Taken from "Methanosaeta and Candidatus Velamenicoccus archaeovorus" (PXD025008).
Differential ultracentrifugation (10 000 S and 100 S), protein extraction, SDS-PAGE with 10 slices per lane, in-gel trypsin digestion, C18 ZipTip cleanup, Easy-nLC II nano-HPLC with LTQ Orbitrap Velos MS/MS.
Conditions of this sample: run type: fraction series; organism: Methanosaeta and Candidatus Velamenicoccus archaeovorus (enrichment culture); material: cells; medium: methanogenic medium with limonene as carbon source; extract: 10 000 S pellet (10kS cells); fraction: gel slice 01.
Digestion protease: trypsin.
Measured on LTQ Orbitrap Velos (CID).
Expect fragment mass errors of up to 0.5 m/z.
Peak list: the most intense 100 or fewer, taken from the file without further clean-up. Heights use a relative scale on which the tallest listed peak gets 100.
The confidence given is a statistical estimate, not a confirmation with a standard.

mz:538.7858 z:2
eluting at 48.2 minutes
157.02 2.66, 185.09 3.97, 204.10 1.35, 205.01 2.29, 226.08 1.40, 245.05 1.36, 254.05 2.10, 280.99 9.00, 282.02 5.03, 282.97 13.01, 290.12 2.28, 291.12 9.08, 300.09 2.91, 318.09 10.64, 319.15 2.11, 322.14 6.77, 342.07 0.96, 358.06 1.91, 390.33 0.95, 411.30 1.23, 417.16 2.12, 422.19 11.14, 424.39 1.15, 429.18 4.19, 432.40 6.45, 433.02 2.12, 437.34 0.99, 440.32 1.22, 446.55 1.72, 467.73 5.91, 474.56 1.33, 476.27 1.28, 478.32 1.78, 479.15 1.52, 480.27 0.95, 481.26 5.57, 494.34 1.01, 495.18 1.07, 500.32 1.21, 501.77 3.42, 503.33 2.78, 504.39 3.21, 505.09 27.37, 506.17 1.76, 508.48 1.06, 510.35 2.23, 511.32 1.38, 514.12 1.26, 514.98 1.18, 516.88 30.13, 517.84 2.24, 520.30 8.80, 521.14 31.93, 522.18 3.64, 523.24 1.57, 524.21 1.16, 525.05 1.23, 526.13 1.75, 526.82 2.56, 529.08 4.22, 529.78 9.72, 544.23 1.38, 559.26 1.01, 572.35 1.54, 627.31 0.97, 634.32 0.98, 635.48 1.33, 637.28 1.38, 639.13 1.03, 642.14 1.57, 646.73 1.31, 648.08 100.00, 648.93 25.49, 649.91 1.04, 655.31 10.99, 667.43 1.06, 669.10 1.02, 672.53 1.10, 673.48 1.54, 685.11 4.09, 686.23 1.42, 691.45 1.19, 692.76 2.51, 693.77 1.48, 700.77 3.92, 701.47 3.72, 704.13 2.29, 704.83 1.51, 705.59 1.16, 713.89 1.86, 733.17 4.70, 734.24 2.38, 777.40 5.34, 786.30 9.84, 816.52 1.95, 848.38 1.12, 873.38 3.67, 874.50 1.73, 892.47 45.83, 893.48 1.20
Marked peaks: [(157.02, "a2"), (185.09, "b2"), (291.12, "y3"), (300.09, "b3"), (422.19, "y4"), (429.18, "b4"), (503.33, "y9++"), (529.78, "prec-H2O++"), (655.31, "b6"), (777.40, "y7"), (786.30, "b7"), (873.38, "b8"), (874.50, "b8 iso1"), (892.47, "y8"), (893.48, "y8 iso1")]
ID: AIDELLMSGK
Match confidence: 99%
Modifications: none; Chemical formula: C46H81N11O16S; Precursor error: -1.2 ppm; Matched intensity: 23%; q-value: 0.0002